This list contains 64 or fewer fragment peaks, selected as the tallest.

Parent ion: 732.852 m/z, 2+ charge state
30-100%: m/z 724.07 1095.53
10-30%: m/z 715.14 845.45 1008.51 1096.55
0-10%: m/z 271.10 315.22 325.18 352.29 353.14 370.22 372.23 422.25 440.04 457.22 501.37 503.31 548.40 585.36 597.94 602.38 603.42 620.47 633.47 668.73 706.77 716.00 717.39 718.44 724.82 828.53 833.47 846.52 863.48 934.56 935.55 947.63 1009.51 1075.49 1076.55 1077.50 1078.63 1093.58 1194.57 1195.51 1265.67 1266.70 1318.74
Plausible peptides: {"QAAVSYQDTEGPAK": "99%"}
PTMs: none
Chemical formula: C62H97N17O24
Theoretical neutral mass: 1463.6892 Da
Precursor neutral mass: 1463.689 Da
Order taken from the database: Q1-A2, T9-E10, P12-K14
Fragment assignments:
ion	m/z
y3	315.22
y4	372.23
y7	717.39
y8	845.45
y9	1008.51
y10	1095.53
y11	1194.57
y11^2+	597.94
y12	1265.67
y12^2+	633.47
b4	370.22
b8	863.48
y6-NH3	585.36
y10-H2O	1077.50
b4-NH3	353.14
b10-H2O	1075.49
p-H2O^2+	724.07
y7 iso1	718.44
y9 iso1	1009.51
y10-H2O iso1	1078.63
y10 iso1	1096.55
y11 iso1	1195.51
y12 iso1	1266.70

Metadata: Sample details: run type: fraction series; organism: Methanosaeta and Candidatus Velamenicoccus archaeovorus (enrichment culture); material: cells; medium: methanogenic medium with limonene as carbon source; extract: 10 000 S pellet (10kS cells); fraction: gel slice 04. Proteins were proteolysed with trypsin. Fragmentation was carried out by CID, with LTQ Orbitrap Velos as the instrument. Expect fragment mass errors of up to 0.5 m/z.